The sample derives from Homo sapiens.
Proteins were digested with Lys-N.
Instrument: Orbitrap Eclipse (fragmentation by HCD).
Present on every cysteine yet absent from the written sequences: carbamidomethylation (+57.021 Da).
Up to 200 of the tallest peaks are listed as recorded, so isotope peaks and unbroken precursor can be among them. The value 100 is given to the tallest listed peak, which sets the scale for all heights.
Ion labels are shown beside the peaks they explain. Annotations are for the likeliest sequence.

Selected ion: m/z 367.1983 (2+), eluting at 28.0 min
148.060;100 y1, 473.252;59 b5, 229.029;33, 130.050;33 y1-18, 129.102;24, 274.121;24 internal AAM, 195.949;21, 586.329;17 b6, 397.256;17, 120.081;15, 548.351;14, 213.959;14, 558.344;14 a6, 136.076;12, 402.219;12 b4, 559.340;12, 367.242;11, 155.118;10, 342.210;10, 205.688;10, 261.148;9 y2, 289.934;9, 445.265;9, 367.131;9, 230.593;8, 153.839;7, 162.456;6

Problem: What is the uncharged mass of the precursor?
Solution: By the relation M = (m/z − 1.00728) × 2, M is 732.382 Da.

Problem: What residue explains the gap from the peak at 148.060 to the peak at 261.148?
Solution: The spacing comes out at 113.088. That corresponds to leucine or isoleucine (L/I), residue mass 113.084.

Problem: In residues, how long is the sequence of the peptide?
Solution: Its length is 7 residues.

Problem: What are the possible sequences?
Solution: KAAMALE
Match confidence: strong

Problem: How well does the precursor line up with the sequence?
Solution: Theoretical m/z = 367.1993, thus error = -2.7 ppm.

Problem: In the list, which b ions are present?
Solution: b4, b5 and b6.

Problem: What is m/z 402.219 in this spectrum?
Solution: The signal at m/z 402.219 corresponds to b4, namely the first 4 residues (KAAM), charge 1+.